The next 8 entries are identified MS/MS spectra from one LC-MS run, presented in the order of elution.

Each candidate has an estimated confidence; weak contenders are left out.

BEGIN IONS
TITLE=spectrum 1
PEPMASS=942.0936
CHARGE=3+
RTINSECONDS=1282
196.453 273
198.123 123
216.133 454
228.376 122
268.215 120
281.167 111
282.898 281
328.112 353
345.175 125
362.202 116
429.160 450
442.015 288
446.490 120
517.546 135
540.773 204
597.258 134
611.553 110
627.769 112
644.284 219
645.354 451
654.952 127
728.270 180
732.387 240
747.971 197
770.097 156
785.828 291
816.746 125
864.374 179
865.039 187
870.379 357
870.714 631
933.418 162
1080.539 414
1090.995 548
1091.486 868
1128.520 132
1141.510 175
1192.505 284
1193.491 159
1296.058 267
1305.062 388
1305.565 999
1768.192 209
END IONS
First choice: SKPDDTPSDSNQSQQEPNHSPSVQSK [90%]
Error: +1.6 ppm
Share of listed intensity explained: 57%
Cleavages seen: 8 of 25
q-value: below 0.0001
Species: Sparus aurata
Order taken from the database: S1-K2, P3-D5, P7-E16, P17-H19, P21-V23, S25-K26
Peaks accounted for:
- 362.202: y3 +QSK
- 645.354: y6 +PSV
- 732.387: y7 +S
- 1080.539: y10 +PNH
- 540.773: y10²⁺
- 1090.995: y20²⁺
- 1141.510: y21²⁺ +T
- 1305.062: y24²⁺ +PDD
- 870.379: y24³⁺
- 216.133: b2 +SK
- 644.284: b6
- 1296.058: b24²⁺
- 345.175: y3-NH3
- 198.123: b2-H2O
- 627.769: b12-H2O²⁺
- 328.112: int(PDD)
- 429.160: int(PDDT)
- 870.714: y24³⁺ iso1
- 1305.565: y24²⁺ iso1

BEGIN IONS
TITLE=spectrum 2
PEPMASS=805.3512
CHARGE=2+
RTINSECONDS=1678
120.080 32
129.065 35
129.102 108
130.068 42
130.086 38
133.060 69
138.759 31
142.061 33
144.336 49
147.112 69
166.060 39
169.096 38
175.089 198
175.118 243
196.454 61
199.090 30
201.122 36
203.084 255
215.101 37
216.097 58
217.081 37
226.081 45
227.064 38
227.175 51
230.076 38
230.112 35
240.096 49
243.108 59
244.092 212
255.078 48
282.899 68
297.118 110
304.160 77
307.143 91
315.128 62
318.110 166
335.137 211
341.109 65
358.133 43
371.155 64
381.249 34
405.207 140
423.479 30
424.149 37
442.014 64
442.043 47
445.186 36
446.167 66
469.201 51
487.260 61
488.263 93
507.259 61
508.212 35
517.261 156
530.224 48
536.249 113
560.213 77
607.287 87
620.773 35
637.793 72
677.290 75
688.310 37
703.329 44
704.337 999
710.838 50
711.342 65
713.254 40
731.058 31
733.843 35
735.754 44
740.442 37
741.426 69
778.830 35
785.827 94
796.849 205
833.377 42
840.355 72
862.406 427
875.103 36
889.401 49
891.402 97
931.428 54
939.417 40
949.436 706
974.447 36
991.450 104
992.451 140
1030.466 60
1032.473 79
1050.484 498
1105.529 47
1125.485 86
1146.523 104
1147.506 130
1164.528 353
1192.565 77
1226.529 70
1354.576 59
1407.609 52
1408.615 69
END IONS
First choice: MADQNTSGTPAMTER [99%]
Error: +0.4 ppm
Share of listed intensity explained: 56%
Cleavages seen: 12 of 14
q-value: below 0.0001
Species: Sparus aurata
Order taken from the database: M1-A2, G8-T9
Peaks accounted for:
- 175.118: y1 +R
- 304.160: y2 +E
- 405.207: y3 +T
- 536.249: y4 +M
- 607.287: y5 +A
- 704.337: y6 +P
- 862.406: y8 +GT
- 949.436: y9 +S
- 1050.484: y10 +T
- 1164.528: y11 +N
- 1407.609: y13 +DQ
- 203.084: b2 +MA
- 318.110: b3 +D
- 446.167: b4 +Q
- 560.213: b5 +N
- 931.428: y9-H2O
- 1032.473: y10-H2O
- 1146.523: y11-H2O
- 1147.506: y11-NH3
- 637.793: y12-H2O²⁺
- 175.089: a2
- 169.096: int(PA)
- 216.097: int(NT)
- 243.108: int(QN)
- 244.092: int(DQ)
- 315.128: int(ADQ)
- 358.133: int(DQN)
- 530.224: int(PAMTE)
- 1408.615: y13 iso1

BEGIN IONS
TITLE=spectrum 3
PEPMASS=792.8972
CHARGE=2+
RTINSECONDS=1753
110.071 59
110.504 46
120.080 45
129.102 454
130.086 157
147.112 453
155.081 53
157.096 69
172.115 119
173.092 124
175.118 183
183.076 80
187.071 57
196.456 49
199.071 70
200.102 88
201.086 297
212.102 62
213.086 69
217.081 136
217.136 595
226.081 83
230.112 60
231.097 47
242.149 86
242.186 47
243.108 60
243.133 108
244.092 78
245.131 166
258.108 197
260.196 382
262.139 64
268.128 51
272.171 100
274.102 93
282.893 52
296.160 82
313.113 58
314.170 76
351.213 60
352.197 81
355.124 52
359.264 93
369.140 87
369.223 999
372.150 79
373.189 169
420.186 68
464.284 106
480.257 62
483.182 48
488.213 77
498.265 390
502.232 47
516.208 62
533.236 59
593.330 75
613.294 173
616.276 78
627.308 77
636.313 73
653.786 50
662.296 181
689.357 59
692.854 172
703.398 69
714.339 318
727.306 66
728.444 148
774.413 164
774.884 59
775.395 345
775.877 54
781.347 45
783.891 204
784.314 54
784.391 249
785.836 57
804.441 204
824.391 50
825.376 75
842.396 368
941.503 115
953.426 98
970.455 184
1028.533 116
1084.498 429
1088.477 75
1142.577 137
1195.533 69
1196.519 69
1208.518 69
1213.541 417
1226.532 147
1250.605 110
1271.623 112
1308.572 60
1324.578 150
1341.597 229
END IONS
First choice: EALENSHTNTEVLK [99%]
Error: +0.5 ppm
Share of listed intensity explained: 30%
Cleavages seen: 10 of 13
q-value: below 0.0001
Species: Sparus aurata
Order taken from the database: E1-A2, N9-E11
Peaks accounted for:
- 147.112: y1 +K
- 260.196: y2 +L
- 359.264: y3 +V
- 703.398: y6 +NTE
- 804.441: y7 +T
- 941.503: y8 +H
- 1028.533: y9 +S
- 1142.577: y10 +N
- 1271.623: y11 +E
- 636.313: y11²⁺
- 692.854: y12²⁺ +L
- 201.086: b2 +EA
- 314.170: b3 +L
- 781.347: b7
- 1226.532: b11
- 129.102: y1-H2O
- 130.086: y1-NH3
- 242.186: y2-H2O
- 627.308: y11-H2O²⁺
- 183.076: b2-H2O
- 296.160: b3-H2O
- 1208.518: b11-H2O
- 1308.572: b12-NH3
- 173.092: a2
- 783.891: p-H2O²⁺
- 110.071: Imm-H
- 784.391: p-H2O²⁺ iso1
Probable second peptide in the scan: MLQENQQTDEPPR/2 at m/z 793.37, with y1 175.118, b2 245.131, y2 272.171, y3 369.223, b3 373.189, y4 498.265, b4 502.232, y5 613.294, b5 616.276, y6 714.339, y7 842.396, y8 970.455, y9 1084.498, y10 1213.541, y11 1341.597

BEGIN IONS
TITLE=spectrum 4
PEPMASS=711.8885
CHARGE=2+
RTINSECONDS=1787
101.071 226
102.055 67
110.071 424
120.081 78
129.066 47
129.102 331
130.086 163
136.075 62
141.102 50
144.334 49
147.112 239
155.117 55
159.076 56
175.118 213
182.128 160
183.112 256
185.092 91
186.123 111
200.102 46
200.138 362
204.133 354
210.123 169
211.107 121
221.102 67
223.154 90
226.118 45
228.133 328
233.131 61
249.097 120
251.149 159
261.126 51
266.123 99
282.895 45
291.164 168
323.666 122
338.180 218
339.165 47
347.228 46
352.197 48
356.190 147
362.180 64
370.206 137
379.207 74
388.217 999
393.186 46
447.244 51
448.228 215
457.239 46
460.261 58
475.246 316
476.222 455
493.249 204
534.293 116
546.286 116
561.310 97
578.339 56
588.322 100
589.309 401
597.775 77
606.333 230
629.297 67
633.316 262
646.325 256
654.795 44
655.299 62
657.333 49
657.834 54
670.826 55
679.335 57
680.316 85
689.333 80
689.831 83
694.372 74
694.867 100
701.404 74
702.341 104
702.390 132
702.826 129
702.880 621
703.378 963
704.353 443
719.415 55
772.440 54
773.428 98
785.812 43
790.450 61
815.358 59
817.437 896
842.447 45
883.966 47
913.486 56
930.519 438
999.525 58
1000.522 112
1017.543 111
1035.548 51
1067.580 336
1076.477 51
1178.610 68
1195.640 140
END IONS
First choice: QVQHILASASPSGK [99%]
Error: -0.2 ppm
Share of listed intensity explained: 75%
Cleavages seen: 12 of 13
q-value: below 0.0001
Species: Sparus aurata
Order taken from the database: Q1-V2
Peaks accounted for:
- 147.112: y1 +K
- 204.133: y2 +G
- 291.164: y3 +S
- 388.217: y4 +P
- 475.246: y5 +S
- 546.286: y6 +A
- 633.316: y7 +S
- 704.353: y8 +A
- 817.437: y9 +L
- 930.519: y10 +I
- 1067.580: y11 +H
- 534.293: y11²⁺
- 1195.640: y12 +Q
- 228.133: b2 +QV
- 356.190: b3 +Q
- 493.249: b4 +H
- 606.333: b5 +I
- 719.415: b6 +L
- 790.450: b7 +A
- 1035.548: b10 +SAS
- 129.102: y1-H2O
- 130.086: y1-NH3
- 186.123: y2-H2O
- 370.206: y4-H2O
- 457.239: y5-H2O
- 913.486: y10-NH3
- 1178.610: y12-NH3
- 210.123: b2-H2O
- 211.107: b2-NH3
- 338.180: b3-H2O
- 339.165: b3-NH3
- 476.222: b4-NH3
- 588.322: b5-H2O
- 589.309: b5-NH3
- 701.404: b6-H2O
- 702.390: b6-NH3
- 772.440: b7-H2O
- 773.428: b7-NH3
- 1017.543: b10-H2O
- 101.071: a1
- 200.138: a2
- 578.339: a5
- 702.880: p-H2O²⁺
- 703.378: p-NH3²⁺
- 159.076: int(AS)
- 185.092: int(SP)
- 223.154: int(HI-CO)
- 251.149: int(HI)
- 266.123: int(QH)
- 379.207: int(QHI)
- 110.071: Imm-H

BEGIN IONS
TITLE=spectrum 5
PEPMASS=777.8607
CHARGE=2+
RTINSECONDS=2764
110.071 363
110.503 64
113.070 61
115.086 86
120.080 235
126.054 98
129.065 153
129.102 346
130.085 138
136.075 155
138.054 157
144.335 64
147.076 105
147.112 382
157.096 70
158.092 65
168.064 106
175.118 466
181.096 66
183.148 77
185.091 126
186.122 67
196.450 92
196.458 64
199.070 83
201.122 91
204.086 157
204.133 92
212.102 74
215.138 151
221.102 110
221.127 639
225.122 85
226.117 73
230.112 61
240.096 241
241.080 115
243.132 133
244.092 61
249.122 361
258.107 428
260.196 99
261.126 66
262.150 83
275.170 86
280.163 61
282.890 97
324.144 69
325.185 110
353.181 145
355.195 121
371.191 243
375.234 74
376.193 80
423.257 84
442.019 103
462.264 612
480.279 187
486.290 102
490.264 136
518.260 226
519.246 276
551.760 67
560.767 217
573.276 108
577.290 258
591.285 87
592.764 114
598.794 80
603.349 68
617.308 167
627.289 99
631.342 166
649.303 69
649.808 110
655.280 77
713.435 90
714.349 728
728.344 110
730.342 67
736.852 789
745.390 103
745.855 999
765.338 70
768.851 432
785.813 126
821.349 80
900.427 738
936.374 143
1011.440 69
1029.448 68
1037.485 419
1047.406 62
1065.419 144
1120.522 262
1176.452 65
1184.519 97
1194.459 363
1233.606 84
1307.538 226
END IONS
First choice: EQIM[+15.9949]HWHDSLSR [99%]
Error: +1.5 ppm
Share of listed intensity explained: 46%
Cleavages seen: 10 of 11
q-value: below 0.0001
Order taken from the database: E1-Q2
Peaks accounted for:
- 175.118: y1 +R
- 262.150: y2 +S
- 375.234: y3 +L
- 462.264: y4 +S
- 577.290: y5 +D
- 714.349: y6 +H
- 900.427: y7 +W
- 1037.485: y8 +H
- 519.246: y8²⁺
- 1184.519: y9 +M[+15.9949]
- 592.764: y9²⁺
- 649.303: y10²⁺ +I
- 258.107: b2 +EQ
- 371.191: b3 +I
- 655.280: b5 +M[+15.9949]H
- 158.092: y1-NH3
- 1120.522: y9-CH4SO
- 560.767: y9-CH4SO²⁺
- 1233.606: y10-CH4SO
- 617.308: y10-CH4SO²⁺
- 240.096: b2-H2O
- 241.080: b2-NH3
- 353.181: b3-H2O
- 591.285: b5-CH4SO
- 1029.448: b8-CH4SO
- 230.112: a2
- 627.289: a5
- 745.855: p-CH4SO²⁺
- 768.851: p-H2O²⁺
- 110.071: Imm-H

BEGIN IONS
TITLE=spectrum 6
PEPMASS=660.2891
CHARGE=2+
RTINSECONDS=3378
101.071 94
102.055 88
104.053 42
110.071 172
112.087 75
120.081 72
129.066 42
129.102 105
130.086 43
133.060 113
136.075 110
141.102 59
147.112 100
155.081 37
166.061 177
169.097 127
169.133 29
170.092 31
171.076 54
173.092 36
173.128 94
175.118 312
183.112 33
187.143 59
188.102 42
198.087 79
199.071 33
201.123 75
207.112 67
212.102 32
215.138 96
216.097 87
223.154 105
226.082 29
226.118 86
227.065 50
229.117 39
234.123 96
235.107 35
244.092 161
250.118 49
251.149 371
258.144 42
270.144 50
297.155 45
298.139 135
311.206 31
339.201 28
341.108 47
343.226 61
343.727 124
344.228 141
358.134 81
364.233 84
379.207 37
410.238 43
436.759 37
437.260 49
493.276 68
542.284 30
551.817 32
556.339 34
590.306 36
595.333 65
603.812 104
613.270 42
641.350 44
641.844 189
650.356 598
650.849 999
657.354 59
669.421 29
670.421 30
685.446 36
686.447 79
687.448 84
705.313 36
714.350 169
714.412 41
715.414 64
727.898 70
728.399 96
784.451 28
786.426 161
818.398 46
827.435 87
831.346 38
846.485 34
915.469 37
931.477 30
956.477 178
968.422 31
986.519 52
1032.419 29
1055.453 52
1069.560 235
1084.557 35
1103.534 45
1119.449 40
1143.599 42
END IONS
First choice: ISSGGSSMSM[+15.9949]FGR [85%] or anything else [15%]
Error: -0.7 ppm
Share of listed intensity explained: 11%
Cleavages seen: 6 of 12
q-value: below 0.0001
Species: Sparus aurata
Order taken from the database: I1-S2, G4-S6, S7-M8, S9-M10, F11-G12
Peaks accounted for:
- 175.118: y1 +R
- 379.207: y3 +FG
- 613.270: y5 +SM[+15.9949]
- 831.346: y7 +SM
- 1032.419: y10 +GGS
- 1119.449: y11 +S
- 201.123: b2 +IS
- 968.422: y10-CH4SO
- 1055.453: y11-CH4SO
- 183.112: b2-H2O
- 270.144: b3-H2O
- 173.128: a2
- 104.053: Imm-M
- 112.087: Imm-R-NH3
- 120.081: Imm-F

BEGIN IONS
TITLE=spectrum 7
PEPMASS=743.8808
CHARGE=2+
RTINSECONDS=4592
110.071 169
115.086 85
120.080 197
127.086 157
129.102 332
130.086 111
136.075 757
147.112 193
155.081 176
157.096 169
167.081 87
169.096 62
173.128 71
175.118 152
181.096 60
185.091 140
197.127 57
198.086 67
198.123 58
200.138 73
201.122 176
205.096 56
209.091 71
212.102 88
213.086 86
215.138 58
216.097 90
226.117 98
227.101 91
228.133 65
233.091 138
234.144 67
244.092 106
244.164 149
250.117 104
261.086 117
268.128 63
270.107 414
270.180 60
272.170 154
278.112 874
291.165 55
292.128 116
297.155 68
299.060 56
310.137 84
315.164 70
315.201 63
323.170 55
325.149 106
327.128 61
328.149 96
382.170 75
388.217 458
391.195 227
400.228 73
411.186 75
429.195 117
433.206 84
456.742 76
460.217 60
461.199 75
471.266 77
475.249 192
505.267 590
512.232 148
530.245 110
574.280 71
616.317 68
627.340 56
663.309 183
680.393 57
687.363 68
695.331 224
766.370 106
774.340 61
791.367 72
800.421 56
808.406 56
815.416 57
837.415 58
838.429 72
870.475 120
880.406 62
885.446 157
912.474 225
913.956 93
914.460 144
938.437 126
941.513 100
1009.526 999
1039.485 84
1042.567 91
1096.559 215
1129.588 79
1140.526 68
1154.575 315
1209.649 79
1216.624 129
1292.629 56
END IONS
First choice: YNLSPPQLSGDAPK [99%]
Error: +0.5 ppm
Share of listed intensity explained: 41%
Cleavages seen: 10 of 13
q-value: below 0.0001
Species: Sparus aurata
Order taken from the database: Y1-N2, S9-D11
Peaks accounted for:
- 147.112: y1 +K
- 244.164: y2 +P
- 315.201: y3 +A
- 574.280: y6 +SGD
- 687.363: y7 +L
- 815.416: y8 +Q
- 912.474: y9 +P
- 456.742: y9²⁺
- 1009.526: y10 +P
- 505.267: y10²⁺
- 1096.559: y11 +S
- 1209.649: y12 +L
- 278.112: b2 +YN
- 391.195: b3 +L
- 129.102: y1-H2O
- 130.086: y1-NH3
- 261.086: b2-NH3
- 460.217: b4-H2O
- 461.199: b4-NH3
- 250.117: a2
- 244.092: int(GDA)
- 297.155: int(NLS-H2O)
- 315.164: int(NLS)
- 323.170: int(PPQ)
- 136.075: Imm-Y

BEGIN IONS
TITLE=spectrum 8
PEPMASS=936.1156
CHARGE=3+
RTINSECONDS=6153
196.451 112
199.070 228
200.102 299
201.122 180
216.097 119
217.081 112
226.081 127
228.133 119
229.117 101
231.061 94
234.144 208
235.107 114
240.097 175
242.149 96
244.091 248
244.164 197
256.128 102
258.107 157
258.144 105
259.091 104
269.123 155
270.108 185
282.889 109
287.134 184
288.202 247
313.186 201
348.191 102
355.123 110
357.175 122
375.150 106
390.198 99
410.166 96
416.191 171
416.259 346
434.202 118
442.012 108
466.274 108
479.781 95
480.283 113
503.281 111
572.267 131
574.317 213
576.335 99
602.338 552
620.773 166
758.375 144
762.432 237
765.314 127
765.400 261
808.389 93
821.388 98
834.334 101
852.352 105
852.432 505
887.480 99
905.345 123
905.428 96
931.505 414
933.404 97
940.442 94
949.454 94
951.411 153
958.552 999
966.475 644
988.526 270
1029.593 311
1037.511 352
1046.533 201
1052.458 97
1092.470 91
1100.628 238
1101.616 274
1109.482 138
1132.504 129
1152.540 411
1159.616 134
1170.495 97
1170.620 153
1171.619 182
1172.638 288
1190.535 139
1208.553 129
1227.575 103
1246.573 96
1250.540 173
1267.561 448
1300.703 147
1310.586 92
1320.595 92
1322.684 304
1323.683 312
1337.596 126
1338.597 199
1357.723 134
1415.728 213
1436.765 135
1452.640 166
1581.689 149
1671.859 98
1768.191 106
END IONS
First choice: DTASASDQESTEQVQEAAPVSVASALSK [90%]
Error: +3.5 ppm
Share of listed intensity explained: 18%
Cleavages seen: 10 of 27
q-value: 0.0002
Species: Sparus aurata
Order taken from the database: D1-T2, A3-S4, A5-E9, S10-V14, Q15-E16, P19-V20, S21-V22, A23-L26, S27-K28
Peaks accounted for:
- 234.144: y2 +SK
- 576.335: y6
- 762.432: y8 +SV
- 958.552: y10 +PV
- 479.781: y10²⁺
- 1029.593: y11 +A
- 1100.628: y12 +A
- 1357.723: y14 +QE
- 217.081: b2 +DT
- 375.150: b4 +AS
- 905.345: b9
- 201.122: y4-NH3²⁺
- 199.070: b2-H2O
- 270.108: b3-H2O
- 480.283: y10²⁺ iso1
Probable second peptide in the scan: ISQQDQALTEALALNEK/2 at m/z 936.49, with y3 390.198, y4 503.281, b5 572.267, y5 574.317, y8 887.480, y9 988.526, y10 1101.616, y12 1300.703, y13 1415.728

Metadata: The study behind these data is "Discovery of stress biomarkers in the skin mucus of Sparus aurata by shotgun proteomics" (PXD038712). Taxon: Sparus aurata. Experimental condition: material: skin mucus; treatment: hypoxia. Proteolytic enzyme: trypsin. Spectrometer: Q Exactive.